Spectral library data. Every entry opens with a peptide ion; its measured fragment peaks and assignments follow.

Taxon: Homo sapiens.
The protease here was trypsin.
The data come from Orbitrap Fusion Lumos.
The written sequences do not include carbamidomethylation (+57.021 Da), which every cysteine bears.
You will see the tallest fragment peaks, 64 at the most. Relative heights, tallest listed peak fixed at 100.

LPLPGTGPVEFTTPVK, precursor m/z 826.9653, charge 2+
136.075|3
147.112|9 <y1>
155.082|7 <internal PG>
159.091|3
169.133|7
175.118|7
178.216|17
183.148|47 <a2>
191.081|5
197.126|3
211.143|66 <b2>
214.871|3
215.414|3
243.134|7
246.178|3 <y2>
256.129|9 <internal PGT>
311.177|4
313.151|6 <internal PGTG>
322.154|4
324.228|15 <b3>
342.201|4
343.233|24 <y3>
350.150|7
354.090|3
444.280|6 <y4>
463.237|5
509.277|7 <y9++>
530.301|6
550.994|3
567.278|4
612.382|6
613.384|7
638.313|6
643.352|3
656.351|14 <y13-H2O++>
665.356|64 <y13++>
692.397|10 <y6>
715.382|4
721.899|7 <y14++>
749.439|7
750.446|10
821.445|8 <y7>
961.547|5 <b10>
962.544|6
969.462|7
987.470|8
1017.561|20 <y9>
1026.588|6
1059.581|54
1074.578|19 <y10>
1172.691|5
1175.631|7 <y11>
1183.600|6
1189.655|6
1232.655|18 <y12>
1302.721|5
1310.683|4 <b13>
1311.691|9 <y13-H2O>
1329.705|100 <y13>
1442.792|16 <y14>
Probability: 0.99

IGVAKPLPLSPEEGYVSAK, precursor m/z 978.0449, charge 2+
171.112|10 <b2>
178.215|14
183.149|8 <internal PL-CO>
185.092|13 <internal SP>
200.139|56 <y2-H2O>
211.143|7 <internal PL>
225.159|11
228.134|15 <internal GVA>
242.149|11
243.108|8
256.129|26
261.120|6
270.181|50 <b3>
298.175|8 <internal PLS>
305.181|19 <y3>
313.224|20 <a4>
339.238|7 <internal KPL>
341.218|31 <b4>
356.143|6 <internal PEE>
378.131|10
404.251|12 <y4>
413.163|5 <internal PEEG>
419.191|9
440.173|7
458.192|7
469.315|9 <b5>
480.319|5
491.216|6
506.189|5
526.246|5
559.249|8
560.229|5
566.365|11 <b6>
576.229|6 <internal PEEGY>
577.268|7
605.255|20
619.271|9
624.336|12 <y6>
633.321|12
647.308|8
655.328|15
673.311|5
675.298|6 <internal PEEGYV>
679.449|21 <b7>
690.345|13
718.340|17
734.376|9
807.934|5 <y15++>
808.442|9 <y15++ 13C>
846.400|6
871.417|5
873.400|6
972.462|7
1066.502|21 <y10>
1083.521|8
1182.608|6
1276.640|71 <y12>
1292.638|6
1309.645|17
1389.722|9 <y13>
1425.656|5
1468.767|8 <y14-H2O>
1486.350|5
1486.776|100 <y14>
Probability: 0.99